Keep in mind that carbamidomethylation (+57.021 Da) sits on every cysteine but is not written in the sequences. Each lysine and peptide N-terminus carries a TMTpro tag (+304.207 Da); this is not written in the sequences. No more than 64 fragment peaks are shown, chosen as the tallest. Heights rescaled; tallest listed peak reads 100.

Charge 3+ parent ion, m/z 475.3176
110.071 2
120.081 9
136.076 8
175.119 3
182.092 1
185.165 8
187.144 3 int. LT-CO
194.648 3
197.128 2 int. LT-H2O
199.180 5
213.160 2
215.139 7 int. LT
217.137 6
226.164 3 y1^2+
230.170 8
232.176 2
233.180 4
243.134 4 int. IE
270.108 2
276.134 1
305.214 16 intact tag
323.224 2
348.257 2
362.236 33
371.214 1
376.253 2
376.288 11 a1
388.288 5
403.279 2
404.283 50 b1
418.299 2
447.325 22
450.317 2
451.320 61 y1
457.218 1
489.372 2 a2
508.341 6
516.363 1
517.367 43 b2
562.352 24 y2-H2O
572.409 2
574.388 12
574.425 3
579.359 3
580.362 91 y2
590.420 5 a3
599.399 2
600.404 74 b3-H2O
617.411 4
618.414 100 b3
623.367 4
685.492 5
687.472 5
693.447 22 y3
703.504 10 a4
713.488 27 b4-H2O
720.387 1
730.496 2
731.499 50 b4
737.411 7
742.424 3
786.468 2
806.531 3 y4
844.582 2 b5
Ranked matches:
#1 VLTLIEK [uncertain, 55%]
#2 VITLIEK [uncertain, 45%]
The I/L forms fit the peaks equally well.

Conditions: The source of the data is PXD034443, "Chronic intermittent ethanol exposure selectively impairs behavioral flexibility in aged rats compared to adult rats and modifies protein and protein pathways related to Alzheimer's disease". Sample from Rattus norvegicus. The sample: material: hippocampus; time: young adult (8 weeks old at start); tmt mix: ethanol gavage and water gavage rats; fraction: 18. Proteins were digested with trypsin. Acquired on Q Exactive HF.